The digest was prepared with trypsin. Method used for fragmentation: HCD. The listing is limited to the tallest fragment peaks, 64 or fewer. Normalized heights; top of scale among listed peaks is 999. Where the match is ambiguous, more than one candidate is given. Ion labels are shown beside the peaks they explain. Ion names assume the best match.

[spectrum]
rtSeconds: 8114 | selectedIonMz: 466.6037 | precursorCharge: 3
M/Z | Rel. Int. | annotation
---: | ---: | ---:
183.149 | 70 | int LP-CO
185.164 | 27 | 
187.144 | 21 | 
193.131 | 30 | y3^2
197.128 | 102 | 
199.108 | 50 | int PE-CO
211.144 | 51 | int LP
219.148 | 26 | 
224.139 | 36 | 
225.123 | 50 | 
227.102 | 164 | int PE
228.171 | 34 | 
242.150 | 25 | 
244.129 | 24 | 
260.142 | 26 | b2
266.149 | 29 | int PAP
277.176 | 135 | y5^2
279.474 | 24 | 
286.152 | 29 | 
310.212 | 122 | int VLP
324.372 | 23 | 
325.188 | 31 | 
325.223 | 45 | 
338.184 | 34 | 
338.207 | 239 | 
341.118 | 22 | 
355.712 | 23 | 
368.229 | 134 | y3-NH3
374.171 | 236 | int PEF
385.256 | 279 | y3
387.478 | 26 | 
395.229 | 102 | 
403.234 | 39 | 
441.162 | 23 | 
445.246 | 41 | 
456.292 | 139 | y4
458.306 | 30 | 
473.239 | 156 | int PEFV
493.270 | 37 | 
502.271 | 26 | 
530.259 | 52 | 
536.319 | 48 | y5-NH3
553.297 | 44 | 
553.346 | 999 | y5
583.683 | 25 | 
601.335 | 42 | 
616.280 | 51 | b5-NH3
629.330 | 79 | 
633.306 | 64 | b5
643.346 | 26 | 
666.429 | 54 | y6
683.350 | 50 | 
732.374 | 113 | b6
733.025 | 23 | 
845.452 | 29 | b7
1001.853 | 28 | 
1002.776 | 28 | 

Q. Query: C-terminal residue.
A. Arginine, symbol R.

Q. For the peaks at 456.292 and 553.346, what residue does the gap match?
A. gap=97.054; residue=proline (P); residue mass=97.053

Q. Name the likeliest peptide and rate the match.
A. MKPEFVLPAPIR
Match confidence: confident, 99%
Also possible: none found

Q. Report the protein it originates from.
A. Alpha-1,4-glucan:maltose-1-phosphate maltosyltransferase (glgE, Q8KAR6), residues 1 to 12.

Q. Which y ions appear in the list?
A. y3, y4, y5 and y6.